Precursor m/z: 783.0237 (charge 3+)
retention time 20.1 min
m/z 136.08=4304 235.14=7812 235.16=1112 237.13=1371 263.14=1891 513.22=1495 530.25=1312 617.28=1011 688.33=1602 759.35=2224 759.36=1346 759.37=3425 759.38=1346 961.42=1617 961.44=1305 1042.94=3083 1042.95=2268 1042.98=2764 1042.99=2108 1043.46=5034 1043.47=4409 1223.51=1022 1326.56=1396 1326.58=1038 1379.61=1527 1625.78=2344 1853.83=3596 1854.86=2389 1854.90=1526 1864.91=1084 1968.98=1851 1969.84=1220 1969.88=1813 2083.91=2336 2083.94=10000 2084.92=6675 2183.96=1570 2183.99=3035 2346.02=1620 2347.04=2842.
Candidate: YVDDTQFVRFDSDAASPREE (confident, 99%)
Molecular formula: C101H147N27O38
Mass error: +3.9 ppm
Bond coverage: 12 of 19
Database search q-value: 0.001
Protein: HLA class I histocompatibility antigen, B alpha chain (HLA-B, P01889)
Organism: Homo sapiens
Observed mass: 2346.049 Da
Peak assignments:
- 136.08: imm Y
- 235.14: a2
- 263.14: b2
- 513.22: y4-NH3
- 530.25: y4
- 617.28: y5
- 688.33: y6
- 759.36: y7
- 961.42: y9
- 1042.95: y18 2+
- 1043.46: y18 2+ isotope
- 1223.51: y11
- 1379.61: y12
- 1625.78: y14
- 1854.86: y16
- 1969.88: y17
- 2084.92: y18
- 2183.99: y19
- 2347.04: precursor

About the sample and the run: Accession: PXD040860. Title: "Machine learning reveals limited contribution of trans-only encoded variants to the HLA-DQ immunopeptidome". Organism: Homo sapiens. The sample: run type: fraction series; strain: IHW09023; material: HLA-homozygous B lymphoblastoid cells; medium: RPMI with 15% fetal bovine serum and sodium pyruvate; extract: HLA-DQ-bound peptides (SPVL3 antibody affinity eluate); fraction: RP-HPLC fraction 21. No enzymatic digestion preceded the measurement of these peptides. Measurements were performed with TripleTOF 5600 as the instrument.